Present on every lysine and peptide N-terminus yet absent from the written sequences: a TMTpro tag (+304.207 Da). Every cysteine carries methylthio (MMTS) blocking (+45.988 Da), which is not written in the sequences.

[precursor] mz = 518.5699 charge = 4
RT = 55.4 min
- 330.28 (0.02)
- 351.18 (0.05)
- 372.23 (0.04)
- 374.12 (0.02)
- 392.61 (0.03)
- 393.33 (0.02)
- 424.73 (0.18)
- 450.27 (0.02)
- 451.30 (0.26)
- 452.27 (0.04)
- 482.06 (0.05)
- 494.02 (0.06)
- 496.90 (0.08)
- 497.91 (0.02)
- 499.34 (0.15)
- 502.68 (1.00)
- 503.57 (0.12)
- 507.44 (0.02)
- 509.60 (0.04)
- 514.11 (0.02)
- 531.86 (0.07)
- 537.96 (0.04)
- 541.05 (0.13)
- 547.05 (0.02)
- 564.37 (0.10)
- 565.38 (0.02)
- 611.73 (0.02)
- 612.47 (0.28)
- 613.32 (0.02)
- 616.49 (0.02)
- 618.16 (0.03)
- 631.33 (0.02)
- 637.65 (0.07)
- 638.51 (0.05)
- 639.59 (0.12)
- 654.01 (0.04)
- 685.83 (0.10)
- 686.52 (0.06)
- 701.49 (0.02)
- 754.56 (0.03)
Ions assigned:
y4 2+ 424.73
y1 451.30
b3 2+ 499.34
y6 2+ 537.96
b8 3+ or y8 3+ 541.05
y2 564.37
y2 M+1 565.38
b5 2+ 612.47
b6 2+ 685.83
y3 701.49
b7 2+ 754.56
Likeliest peptide: FKIPEM[Oxidation]HLK
Estimated confidence: firm
Formula: C78[13C]21H162N16[15N]6O22S
Theoretical neutral mass: 2070.2481 Da
Precursor error: +1.1 ppm
Intensity explained: 37%
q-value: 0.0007
Protein: Neuroblast differentiation-associated protein AHNAK (AHNAK, Q09666)

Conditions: Species of origin: Homo sapiens. Experimental condition: strain: neuroblastoma cell line expressing inducible ALK-BirA*; material: cells; extract: streptavidin pull-down of biotinylated proteins. The digesting enzyme was trypsin. Peptides were fragmented with CID and the spectra were recorded on Orbitrap Fusion Lumos. Fragment masses are of low resolution, good to about 0.5 m/z.